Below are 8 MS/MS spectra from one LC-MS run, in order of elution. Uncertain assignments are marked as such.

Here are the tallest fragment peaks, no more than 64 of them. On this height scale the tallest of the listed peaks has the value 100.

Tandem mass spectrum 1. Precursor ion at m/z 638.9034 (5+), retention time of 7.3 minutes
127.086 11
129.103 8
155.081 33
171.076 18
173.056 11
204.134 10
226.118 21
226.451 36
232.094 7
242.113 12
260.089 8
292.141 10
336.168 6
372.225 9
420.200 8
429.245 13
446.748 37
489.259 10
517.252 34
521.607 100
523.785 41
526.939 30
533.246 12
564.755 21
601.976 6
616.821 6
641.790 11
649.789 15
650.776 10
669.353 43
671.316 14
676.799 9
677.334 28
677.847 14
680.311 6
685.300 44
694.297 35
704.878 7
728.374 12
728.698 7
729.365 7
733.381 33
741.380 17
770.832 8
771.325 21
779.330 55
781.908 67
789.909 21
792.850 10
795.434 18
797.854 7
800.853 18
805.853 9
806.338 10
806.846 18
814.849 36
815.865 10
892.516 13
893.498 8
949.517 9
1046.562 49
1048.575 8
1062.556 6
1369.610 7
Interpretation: none found

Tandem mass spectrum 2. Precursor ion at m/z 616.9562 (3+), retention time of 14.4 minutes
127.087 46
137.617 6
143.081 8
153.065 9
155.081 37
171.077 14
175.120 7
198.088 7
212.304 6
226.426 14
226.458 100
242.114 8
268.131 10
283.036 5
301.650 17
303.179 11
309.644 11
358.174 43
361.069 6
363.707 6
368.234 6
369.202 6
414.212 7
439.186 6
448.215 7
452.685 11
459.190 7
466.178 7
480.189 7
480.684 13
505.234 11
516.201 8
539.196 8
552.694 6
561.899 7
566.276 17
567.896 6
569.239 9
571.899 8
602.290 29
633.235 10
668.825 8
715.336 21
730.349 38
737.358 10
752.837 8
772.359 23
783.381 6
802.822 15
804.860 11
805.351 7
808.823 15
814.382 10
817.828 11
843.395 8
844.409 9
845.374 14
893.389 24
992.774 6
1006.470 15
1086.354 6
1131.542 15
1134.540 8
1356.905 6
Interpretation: GP[+15.9949]P[+15.9949]GPMGPP[+15.9949]GLAGP[+15.9949]PGESGR
Confidence: outside chance, 25%
Next best: GPP[+15.9949]GPM[+15.9949]GPP[+15.9949]GLAGP[+15.9949]PGESGR [outside chance, 15%]; GPP[+15.9949]GP[+15.9949]MGPP[+15.9949]GLAGP[+15.9949]PGESGR [outside chance, 10%]
Peak annotations for the leading candidate:
y1: 175.12
y4: 448.22
y5: 505.23
y6: 602.29
y6^2+: 301.65
y7: 715.34
y7^2+: 358.17
y8: 772.36
y9: 843.40
y17^2+: 783.38
b2: 171.08
b6: 569.24
b10: 893.39
b11: 1006.47
b13: 1134.54
b2-H2O: 153.07
a2: 143.08
int AGP[+15.9949]: 242.11
int P[+15.9949]GP: 268.13

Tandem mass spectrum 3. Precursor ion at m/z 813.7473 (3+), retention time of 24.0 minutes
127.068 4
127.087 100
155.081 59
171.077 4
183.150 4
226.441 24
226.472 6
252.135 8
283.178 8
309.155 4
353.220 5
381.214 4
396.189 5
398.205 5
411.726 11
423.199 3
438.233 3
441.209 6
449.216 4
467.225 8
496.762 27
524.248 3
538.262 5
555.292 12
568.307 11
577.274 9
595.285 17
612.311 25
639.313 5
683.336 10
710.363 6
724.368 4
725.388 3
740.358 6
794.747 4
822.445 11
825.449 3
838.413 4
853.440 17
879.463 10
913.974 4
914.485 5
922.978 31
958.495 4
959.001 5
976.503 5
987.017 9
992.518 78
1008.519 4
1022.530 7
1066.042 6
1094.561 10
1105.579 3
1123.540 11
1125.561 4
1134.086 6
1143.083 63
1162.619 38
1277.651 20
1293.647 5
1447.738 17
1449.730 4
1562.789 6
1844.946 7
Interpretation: none found

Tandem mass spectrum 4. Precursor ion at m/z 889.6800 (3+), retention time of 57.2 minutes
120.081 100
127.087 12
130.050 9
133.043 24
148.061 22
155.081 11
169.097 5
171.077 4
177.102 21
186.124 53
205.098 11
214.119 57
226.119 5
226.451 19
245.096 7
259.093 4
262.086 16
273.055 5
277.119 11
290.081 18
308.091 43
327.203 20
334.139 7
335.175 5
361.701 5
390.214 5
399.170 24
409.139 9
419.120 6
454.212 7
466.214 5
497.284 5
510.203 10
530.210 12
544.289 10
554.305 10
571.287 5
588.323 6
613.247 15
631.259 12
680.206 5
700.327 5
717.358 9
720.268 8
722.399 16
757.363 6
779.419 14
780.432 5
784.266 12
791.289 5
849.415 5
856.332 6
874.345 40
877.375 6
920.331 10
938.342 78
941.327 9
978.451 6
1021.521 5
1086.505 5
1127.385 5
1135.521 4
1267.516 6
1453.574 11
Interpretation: NVIGGFEC[+57.0215]TC[+57.0215]EEGFEPGPM[+15.9949]MTC[+57.0215]E
Confidence: uncertain, 40%
Next best: NVIGGFEC[+57.0215]TC[+57.0215]EEGFEPGP[+15.9949]MMTC[+57.0215]E [outside chance, 25%]; NVIGGFEC[+57.0215]TC[+57.0215]EEGFEPGPMM[+15.9949]TC[+57.0215]E [outside chance, 20%]; NVIGGFEC[+57.0215]TC[+57.0215]EEGFEP[+15.9949]GPMMTC[+57.0215]E [outside chance, 15%]
Protein: Fibrillin-1 (FBN1, P35555) | Organism: Homo sapiens
Peak annotations for the leading candidate:
y1: 148.06
y2: 308.09
y3: 409.14
y6: 784.27
y8: 938.34
b2: 214.12
b3: 327.20
b7: 717.36
b11: 1267.52
b13: 1453.57
y1-H2O: 130.05
y2-H2O: 290.08
y6-CH4SO: 720.27
y8-CH4SO: 874.35
y8-H2O: 920.33
b6-NH3: 571.29
b7-NH3: 700.33
a2: 186.12
int PG-CO: 127.09
int PG: 155.08
int GF-CO: 177.10
int GF: 205.10
int PM[+15.9949]: 245.10
int EE: 259.09
int C[+57.0215]T: 262.09
int FE: 277.12
int GFE: 334.14
int PGPM[+15.9949]: 399.17
int C[+57.0215]EE: 419.12
int PGPM[+15.9949]M: 530.21
int PGPM[+15.9949]MT: 631.26
immonium F: 120.08
immonium C(cam): 133.04

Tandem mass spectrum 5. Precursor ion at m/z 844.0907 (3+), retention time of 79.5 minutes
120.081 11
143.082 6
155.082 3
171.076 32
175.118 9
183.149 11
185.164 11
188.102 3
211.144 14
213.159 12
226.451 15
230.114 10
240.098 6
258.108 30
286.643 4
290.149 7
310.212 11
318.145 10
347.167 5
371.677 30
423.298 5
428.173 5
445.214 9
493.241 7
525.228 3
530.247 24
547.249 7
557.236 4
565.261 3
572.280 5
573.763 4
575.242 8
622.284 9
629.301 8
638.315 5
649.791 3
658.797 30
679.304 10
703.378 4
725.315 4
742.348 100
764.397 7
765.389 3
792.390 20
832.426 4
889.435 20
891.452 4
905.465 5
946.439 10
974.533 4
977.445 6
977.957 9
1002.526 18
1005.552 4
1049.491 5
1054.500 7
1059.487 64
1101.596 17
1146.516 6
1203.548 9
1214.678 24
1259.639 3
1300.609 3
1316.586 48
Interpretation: IVPLPGPP[+15.9949]GAEGLP[+15.9949]GSP[+15.9949]GFP[+15.9949]GPQGDR
Confidence: uncertain, 55%
Next best: IVPLP[+15.9949]GPPGAEGLP[+15.9949]GSP[+15.9949]GFP[+15.9949]GPQGDR [outside chance, 10%]
Peak annotations for the leading candidate:
y1: 175.12
y2: 290.15
y3: 347.17
y5: 572.28
y5^2+: 286.64
y6: 629.30
y7: 742.35
y7^2+: 371.68
y8^2+: 445.21
y9: 946.44
y10: 1059.49
y10^2+: 530.25
y11: 1146.52
y11^2+: 573.76
y12: 1203.55
y13: 1316.59
y13^2+: 658.80
y20^2+: 977.45
b2: 213.16
b3: 310.21
b4: 423.30
b12: 1101.60
b13: 1214.68
y7-NH3: 725.32
y13-H2O^2+: 649.79
a2: 185.16
int P[+15.9949]G-CO: 143.08
int PG: 155.08
int P[+15.9949]G: 171.08
int PL-CO: 183.15
int PL: 211.14
int GAE-H2O: 240.10
int GAE: 258.11
int P[+15.9949]GF: 318.15
int PGPP[+15.9949]GA: 493.24
int PP[+15.9949]GAEG: 525.23
int P[+15.9949]GSP[+15.9949]GF: 575.24
immonium F: 120.08

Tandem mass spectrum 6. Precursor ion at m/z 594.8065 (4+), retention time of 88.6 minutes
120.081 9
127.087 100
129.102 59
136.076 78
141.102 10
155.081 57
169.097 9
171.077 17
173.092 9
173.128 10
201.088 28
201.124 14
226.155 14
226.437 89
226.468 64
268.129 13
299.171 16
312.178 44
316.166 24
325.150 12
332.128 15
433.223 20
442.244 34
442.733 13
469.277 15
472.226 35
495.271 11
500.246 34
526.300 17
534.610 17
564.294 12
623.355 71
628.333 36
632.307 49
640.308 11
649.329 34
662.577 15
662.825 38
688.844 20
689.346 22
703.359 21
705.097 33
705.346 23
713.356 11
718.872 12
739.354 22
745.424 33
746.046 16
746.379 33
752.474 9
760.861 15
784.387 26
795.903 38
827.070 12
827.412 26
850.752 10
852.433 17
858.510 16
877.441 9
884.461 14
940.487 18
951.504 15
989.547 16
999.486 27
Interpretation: RGNSGPP[+15.9949]GIVGQKGDPGYPGPAGPK
Confidence: outside chance, 35%
Next best: none in contention
Peak annotations:
y5: 469.28
y6: 526.30
y7: 623.36
y7^2+: 312.18
y10: 940.49
y15^2+: 713.36
b5: 472.23
b8: 739.35
b9: 852.43
b10: 951.50
b15^2+: 718.87
b17^2+: 795.90
b18^2+: 877.44
y1-H2O: 129.10
y2-H2O: 226.16
int GPP[+15.9949]: 268.13
int GPP[+15.9949]G: 325.15
immonium Y: 136.08

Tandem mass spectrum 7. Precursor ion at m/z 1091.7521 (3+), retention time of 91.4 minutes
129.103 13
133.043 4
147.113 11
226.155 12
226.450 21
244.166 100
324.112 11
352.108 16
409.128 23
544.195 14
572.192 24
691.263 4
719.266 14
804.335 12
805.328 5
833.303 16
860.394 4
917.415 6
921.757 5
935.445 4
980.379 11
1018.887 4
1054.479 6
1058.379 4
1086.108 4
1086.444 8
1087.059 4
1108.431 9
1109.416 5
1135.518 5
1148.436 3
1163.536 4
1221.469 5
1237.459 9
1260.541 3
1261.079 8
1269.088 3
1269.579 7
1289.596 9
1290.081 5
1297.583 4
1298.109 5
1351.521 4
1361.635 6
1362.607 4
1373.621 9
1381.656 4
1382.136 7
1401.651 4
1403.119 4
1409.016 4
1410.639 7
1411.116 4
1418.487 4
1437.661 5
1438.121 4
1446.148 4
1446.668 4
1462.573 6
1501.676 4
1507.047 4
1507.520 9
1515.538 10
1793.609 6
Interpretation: C[+39.9949]AHGYFNFQEGGC[+57.0215]TAC[+57.0215]EC[+57.0215]SHLGNNC[+57.0215]DPK
Confidence: favoured, 70%
Next best: none in contention
Peak annotations:
y1: 147.11
y2: 244.17
y7: 804.34
y8: 917.42
y9: 1054.48
y18^2+: 1018.89
b3: 352.11
b4: 409.13
b5: 572.19
b6: 719.27
b7: 833.30
b8: 980.38
b9: 1108.43
b12: 1351.52
b26^2+: 1515.54
y1-H2O: 129.10
y2-H2O: 226.16
a3: 324.11
a5: 544.20
a6: 691.26
immonium C(cam): 133.04

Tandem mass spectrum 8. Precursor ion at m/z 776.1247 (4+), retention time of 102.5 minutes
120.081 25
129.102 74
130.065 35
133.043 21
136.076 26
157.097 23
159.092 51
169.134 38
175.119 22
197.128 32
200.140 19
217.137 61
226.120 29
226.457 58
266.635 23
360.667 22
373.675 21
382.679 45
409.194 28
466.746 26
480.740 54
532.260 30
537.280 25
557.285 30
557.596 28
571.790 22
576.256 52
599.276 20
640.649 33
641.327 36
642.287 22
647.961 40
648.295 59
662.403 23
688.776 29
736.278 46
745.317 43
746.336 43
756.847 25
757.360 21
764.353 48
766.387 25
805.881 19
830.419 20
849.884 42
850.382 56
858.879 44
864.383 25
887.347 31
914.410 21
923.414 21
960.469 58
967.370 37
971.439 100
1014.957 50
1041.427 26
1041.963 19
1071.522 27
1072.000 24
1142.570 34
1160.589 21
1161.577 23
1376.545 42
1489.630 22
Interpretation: HSLGHMTPVLSPQNLLSC[+57.0215]DTHQQQGC[+57.0215]R
Confidence: probable, 90%
Next best: none in contention
Protein: Tubulointerstitial nephritis antigen-like (TINAGL1, Q9GZM7) | Organism: Homo sapiens | Termini: one end was not made by the enzyme
Peak annotations:
y1: 175.12
y5: 648.30
y11: 1376.55
y11^2+: 688.78
y12: 1489.63
y12^2+: 745.32
y14^2+: 858.88
y16^2+: 971.44
y16^3+: 647.96
y17^2+: 1014.96
b5: 532.26
b5^2+: 266.64
b7: 764.35
b7^2+: 382.68
b9: 960.47
b9^2+: 480.74
b10^2+: 537.28
b11: 1160.59
y14-H2O^2+: 849.88
b7-H2O: 746.34
b7-H2O^2+: 373.68
b11-H2O: 1142.57
b11-H2O^2+: 571.79
int PV-CO: 169.13
int PV: 197.13
int PQ: 226.12
immonium C(cam): 133.04
y14-H2O^2+ isotope: 850.38

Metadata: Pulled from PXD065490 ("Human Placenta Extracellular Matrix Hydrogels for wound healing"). The sample was obtained from Homo sapiens. Sample conditions: material: decellularized placental extracellular matrix. Digestion enzyme: trypsin. The instrument in this experiment was Orbitrap Exploris 480.